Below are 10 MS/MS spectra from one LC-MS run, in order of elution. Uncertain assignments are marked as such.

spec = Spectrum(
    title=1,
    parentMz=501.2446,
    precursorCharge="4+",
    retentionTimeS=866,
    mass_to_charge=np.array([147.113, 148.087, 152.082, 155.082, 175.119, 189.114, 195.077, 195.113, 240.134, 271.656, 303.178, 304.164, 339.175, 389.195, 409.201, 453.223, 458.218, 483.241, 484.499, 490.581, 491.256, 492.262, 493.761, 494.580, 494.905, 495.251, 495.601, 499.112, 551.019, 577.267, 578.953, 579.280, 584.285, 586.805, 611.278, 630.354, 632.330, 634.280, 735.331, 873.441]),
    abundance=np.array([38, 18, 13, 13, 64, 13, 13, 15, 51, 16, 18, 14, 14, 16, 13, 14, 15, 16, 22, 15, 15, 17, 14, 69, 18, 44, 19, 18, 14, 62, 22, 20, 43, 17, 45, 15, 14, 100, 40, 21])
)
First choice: SEKEHPTTKDITGGSEER picked at isotope +1
Confidence in the match: very likely, 90%
Molecular formula: C81H133N25O34; Organism: Homo sapiens; Order not fixed by the main ion series: S1-H5, P6-I11, S15-E16
Ions assigned: y1 at 175.119; y2 at 304.164; y5 at 577.267; y6 at 634.280; y7 at 735.331; b5 at 611.278; b14(3+) at 494.580

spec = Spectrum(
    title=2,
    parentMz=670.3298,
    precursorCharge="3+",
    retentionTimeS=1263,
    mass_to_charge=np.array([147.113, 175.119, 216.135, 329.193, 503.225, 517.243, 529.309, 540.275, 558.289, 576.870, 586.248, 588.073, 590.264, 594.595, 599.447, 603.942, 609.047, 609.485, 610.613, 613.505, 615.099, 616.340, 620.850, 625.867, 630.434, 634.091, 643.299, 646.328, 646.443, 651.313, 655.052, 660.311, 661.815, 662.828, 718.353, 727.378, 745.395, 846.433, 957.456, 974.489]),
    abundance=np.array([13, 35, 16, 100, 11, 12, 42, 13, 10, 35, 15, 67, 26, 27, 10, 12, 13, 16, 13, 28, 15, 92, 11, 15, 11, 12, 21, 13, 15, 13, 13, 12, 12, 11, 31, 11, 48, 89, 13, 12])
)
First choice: SKM(+15.99)QQVGGNSQTESSLPGR picked at isotope +2
Confidence in the match: near certain, 99%
Molecular formula: C79H135N27O32S; Organism: Homo sapiens; Order not fixed by the main ion series: S1-K2, M3-V6, G7-S10, S15-L16, P17-G18
Ions assigned: y1 at 175.119; y3 at 329.193; y5 at 529.309; y6 at 616.340; y7 at 745.395; y8 at 846.433; y9 at 974.489; b2 at 216.135; b6 at 718.353; b10(2+) at 517.243; y7-H2O at 727.378; y9-NH3 at 957.456; internal M(+15.99)QQV at 503.225

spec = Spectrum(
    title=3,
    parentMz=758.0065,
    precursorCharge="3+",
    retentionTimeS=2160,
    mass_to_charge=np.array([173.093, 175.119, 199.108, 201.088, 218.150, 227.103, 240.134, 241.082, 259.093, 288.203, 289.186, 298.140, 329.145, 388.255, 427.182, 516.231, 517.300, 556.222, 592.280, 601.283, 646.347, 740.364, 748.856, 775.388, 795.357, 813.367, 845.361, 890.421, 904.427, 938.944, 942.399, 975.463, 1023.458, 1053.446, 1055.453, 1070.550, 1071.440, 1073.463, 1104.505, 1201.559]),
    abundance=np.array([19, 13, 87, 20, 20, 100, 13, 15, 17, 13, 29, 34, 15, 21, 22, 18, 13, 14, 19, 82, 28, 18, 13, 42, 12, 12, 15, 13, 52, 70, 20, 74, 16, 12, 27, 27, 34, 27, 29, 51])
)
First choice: (+26.02)-EAAEEKEEEPEAEEEEVAAK
Confidence in the match: very likely, 90%
Precursor error: +2.8 ppm; Organism: Homo sapiens; Order not fixed by the main ion series: E1-A2, K6-E7, A19-K20
Ions assigned: y2 at 218.150; y3 at 289.186; y4 at 388.255; y5 at 517.300; y6 at 646.347; y7 at 775.388; y8 at 904.427; y9 at 975.463; y10 at 1104.505; y11 at 1201.559; y11(2+) at 601.283; y18(2+) at 1023.458; b2 at 227.103; b3 at 298.140; b4 at 427.182; b5 at 556.222; b7 at 813.367; b8 at 942.399; b9 at 1071.440; y11-H2O(2+) at 592.280; b7-H2O at 795.357; b9-H2O at 1053.446; a2 at 199.108; internal AE-CO at 173.093; internal AE at 201.088; internal EE-H2O at 241.082; internal EE at 259.093; internal EEKE at 516.231

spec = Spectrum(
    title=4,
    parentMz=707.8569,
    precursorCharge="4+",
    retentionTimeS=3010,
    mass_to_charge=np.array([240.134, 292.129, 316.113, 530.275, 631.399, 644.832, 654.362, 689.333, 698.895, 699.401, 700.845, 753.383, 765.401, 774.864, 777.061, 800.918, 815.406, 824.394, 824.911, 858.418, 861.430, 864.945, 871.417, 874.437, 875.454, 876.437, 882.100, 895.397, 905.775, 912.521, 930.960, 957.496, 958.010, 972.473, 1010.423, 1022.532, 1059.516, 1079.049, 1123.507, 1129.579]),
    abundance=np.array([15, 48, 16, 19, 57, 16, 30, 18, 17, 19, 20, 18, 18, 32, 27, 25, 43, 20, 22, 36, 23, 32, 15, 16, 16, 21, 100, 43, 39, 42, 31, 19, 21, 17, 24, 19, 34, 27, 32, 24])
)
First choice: LAAEDATNEK(+57.02)QALQGEREGLEETLR
Confidence in the match: likely, 70%
Ions assigned: y11(2+) at 644.832; y13(2+) at 765.401; y14(2+) at 800.918; y15(2+) at 864.945; y16(2+) at 957.496; y18(2+) at 1079.049; y19(2+) at 1129.579; y19(3+) at 753.383; y20(3+) at 777.061; y21(3+) at 815.406; y22(3+) at 858.418; y23(3+) at 882.100; y24(3+) at 905.775; internal AED at 316.113

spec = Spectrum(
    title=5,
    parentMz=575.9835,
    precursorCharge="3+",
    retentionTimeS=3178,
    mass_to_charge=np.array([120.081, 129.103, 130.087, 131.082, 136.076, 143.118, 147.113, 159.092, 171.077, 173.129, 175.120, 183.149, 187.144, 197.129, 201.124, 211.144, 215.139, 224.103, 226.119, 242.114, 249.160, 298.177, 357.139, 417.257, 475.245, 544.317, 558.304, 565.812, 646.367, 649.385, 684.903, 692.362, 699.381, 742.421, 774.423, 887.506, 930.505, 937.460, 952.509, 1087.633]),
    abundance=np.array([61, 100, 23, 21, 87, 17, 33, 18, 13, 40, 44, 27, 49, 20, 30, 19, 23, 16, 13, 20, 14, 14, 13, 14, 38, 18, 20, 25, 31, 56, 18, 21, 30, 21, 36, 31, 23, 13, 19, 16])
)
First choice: (+43.01)-AQDAPLSLLQTQGGRK
Confidence in the match: very likely, 85%
Molecular formula: C72H124N24O25; Precursor error: +6.8 ppm; Organism: Homo sapiens; Order not fixed by the main ion series: A1-Q2, P5-L6, S7-L8, T11-Q12, G13-R15
Ions assigned: y1 at 147.113; y4 at 417.257; y6 at 646.367; y7 at 774.423; y8 at 887.506; y10 at 1087.633; y10(2+) at 544.317; y12(2+) at 649.385; y13(2+) at 684.903; y14(2+) at 742.421; b9 at 952.509; y1-H2O at 129.103; y1-NH3 at 130.087; internal PLS at 298.177

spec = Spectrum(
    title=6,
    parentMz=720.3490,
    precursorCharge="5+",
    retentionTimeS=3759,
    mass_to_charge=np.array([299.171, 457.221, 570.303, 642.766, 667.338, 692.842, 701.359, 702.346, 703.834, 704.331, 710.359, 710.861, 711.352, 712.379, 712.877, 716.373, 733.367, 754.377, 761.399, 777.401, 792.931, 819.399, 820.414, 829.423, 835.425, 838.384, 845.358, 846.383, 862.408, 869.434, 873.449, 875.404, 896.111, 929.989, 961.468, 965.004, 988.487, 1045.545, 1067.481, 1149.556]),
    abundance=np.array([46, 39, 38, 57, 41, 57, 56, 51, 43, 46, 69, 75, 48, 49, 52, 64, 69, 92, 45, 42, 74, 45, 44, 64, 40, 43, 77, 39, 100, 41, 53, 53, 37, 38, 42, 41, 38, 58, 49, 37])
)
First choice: GHYVLC(+57.02)DFGSATNKFQNPQ(+0.98)TEGVNAVEDEIKK picked at isotope +1
Confidence in the match: long shot, 25%
Alternatives: GHYVLC(+57.02)DFGSATNKFQNPQTEGVNAVEDEIKK picked at isotope +2 (long shot, 15%); GHYVLC(+57.02)DFGSATNKFQN(+0.98)PQTEGVNAVEDEIKK picked at isotope +1 (long shot, 10%); GHYVLC(+57.02)DFGSATN(+0.98)KFQNPQTEGVNAVEDEIKK picked at isotope +1 (long shot, 5%)
Ions assigned, assuming the first: y6 at 761.399; y9 at 1045.545; y13(2+) at 716.373; y15(2+) at 829.423; b4 at 457.221; b5 at 570.303; b7 at 845.358; y15-H2O(2+) at 820.414

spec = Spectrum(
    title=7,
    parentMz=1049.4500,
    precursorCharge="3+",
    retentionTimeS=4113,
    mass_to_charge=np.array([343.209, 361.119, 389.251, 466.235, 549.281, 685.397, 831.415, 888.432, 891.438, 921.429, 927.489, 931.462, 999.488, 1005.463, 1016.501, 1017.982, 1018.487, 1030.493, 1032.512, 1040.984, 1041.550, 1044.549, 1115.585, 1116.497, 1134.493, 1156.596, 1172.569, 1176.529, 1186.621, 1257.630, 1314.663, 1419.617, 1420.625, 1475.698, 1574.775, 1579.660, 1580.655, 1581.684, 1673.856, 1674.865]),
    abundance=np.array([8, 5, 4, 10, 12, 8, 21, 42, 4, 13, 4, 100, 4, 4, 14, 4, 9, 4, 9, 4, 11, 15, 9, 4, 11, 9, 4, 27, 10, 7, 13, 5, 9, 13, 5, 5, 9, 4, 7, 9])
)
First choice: ESC(+57.02)GLC(+57.02)LKADPDFAC(+57.02)GWC(+57.02)QGPGQC(+57.02)TLR picked at isotope +3
Confidence in the match: very likely, 90%
Molecular formula: C129H199N39O43S5; Organism: Homo sapiens; Order not fixed by the main ion series: E1-D10, P11-A14, G16-W17, P21-Q23, T25-R27
Ions assigned: y3 at 389.251; y4 at 549.281; y7 at 831.415; y8 at 888.432; y9 at 1016.501; y10 at 1176.529; y12 at 1419.617; y13 at 1579.660; b10 at 1134.493; y12 isotope at 1420.625; y13 isotope at 1580.655

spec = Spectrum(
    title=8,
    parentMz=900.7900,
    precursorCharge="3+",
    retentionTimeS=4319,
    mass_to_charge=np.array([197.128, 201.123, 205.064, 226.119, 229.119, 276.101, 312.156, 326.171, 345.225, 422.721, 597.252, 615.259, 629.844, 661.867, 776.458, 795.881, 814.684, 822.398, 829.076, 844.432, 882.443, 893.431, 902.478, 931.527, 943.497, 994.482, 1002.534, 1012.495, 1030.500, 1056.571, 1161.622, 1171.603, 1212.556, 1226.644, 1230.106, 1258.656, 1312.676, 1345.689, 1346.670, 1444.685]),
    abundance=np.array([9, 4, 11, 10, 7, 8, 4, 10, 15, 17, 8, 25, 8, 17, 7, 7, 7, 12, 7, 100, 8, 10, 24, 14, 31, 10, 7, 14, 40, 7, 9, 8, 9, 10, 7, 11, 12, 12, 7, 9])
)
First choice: TKVEN(+0.98)GEGTIPVESSDIVPTWDGIR
Confidence in the match: likely, 75%
Ions assigned: y3 at 345.225; y7 at 844.432; y7(2+) at 422.721; y8 at 943.497; y9 at 1056.571; y10 at 1171.603; y11 at 1258.656; y12 at 1345.689; b10 at 1030.500; b12 at 1226.644; b10-H2O at 1012.495; internal PV at 197.128; internal VE-CO at 201.123; internal VE at 229.119; internal PVE at 326.171; internal PVESSD at 615.259

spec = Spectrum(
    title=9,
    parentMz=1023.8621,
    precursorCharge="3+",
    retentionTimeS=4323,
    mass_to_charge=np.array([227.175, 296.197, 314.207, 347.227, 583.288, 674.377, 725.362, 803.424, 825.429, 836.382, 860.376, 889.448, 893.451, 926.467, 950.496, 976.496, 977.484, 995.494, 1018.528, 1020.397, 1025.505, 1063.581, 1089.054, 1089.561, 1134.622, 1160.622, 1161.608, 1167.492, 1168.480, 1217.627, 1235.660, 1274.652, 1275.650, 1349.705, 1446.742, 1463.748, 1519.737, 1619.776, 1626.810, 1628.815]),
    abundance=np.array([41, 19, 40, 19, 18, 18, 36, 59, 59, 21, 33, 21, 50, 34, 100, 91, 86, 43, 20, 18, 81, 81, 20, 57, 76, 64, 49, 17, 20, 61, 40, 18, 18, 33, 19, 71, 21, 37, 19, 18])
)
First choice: AAPEEARPAPGLGPGAYNNTALFEESGLIR picked at isotope +1
Confidence in the match: very likely, 90%
Molecular formula: C135H210N38O44; Organism: Homo sapiens; Order not fixed by the main ion series: A1-R7, P8-A9, P10-L12, P14-A16, E25-R30
Ions assigned: y6 at 674.377; y7 at 803.424; y8 at 950.496; y9 at 1063.581; y10 at 1134.622; y11 at 1235.660; y12 at 1349.705; y13 at 1463.748; y14 at 1626.810; y17(2+) at 926.467; b7 at 725.362; b9 at 893.451; b12 at 1160.622; b13 at 1217.627; y13-NH3 at 1446.742; internal LI at 227.175; internal PEEAR at 583.288

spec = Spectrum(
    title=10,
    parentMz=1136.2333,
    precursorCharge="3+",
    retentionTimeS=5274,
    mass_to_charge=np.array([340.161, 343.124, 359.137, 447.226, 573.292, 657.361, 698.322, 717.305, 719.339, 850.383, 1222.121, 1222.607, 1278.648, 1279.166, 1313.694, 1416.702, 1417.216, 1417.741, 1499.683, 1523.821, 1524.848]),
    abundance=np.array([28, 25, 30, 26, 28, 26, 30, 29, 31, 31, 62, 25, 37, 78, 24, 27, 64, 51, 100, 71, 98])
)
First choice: DSTGLVNYLTDDLN(+0.98)TC(+57.02)VPLPKEQLQTVQDK picked at isotope +1
Confidence in the match: long shot, 30%
Alternatives: DSTGLVNYLTDDLNTC(+57.02)VPLPKEQLQTVQDK picked at isotope +2 (long shot, 25%)
Ions assigned, assuming the first: y11 at 1313.694; y11(2+) at 657.361; y13 at 1523.821; y21(2+) at 1222.121; y22(2+) at 1278.648; y24(2+) at 1417.216; b6 at 573.292; b8 at 850.383; b4-H2O at 343.124

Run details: Species in the dataset: Homo sapiens and Mus musculus. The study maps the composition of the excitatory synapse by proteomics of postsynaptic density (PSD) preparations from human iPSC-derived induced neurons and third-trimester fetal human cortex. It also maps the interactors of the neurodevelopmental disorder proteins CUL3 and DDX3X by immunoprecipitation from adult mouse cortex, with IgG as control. PSD fractionation (sucrose/Triton/deoxycholate) or antibody immunoprecipitation from cortex lysate; SDS-PAGE, gel slices trypsin-digested, peptides extracted, stage-tip desalting; nanoLC (EASY-nLC1200) on Q Exactive Plus Orbitrap. Sample details: strain: hiPSC-derived induced neurons; material: induced neurons; time: 3 weeks; extract: postsynaptic density fraction. Digestion was done with trypsin. These are HCD spectra.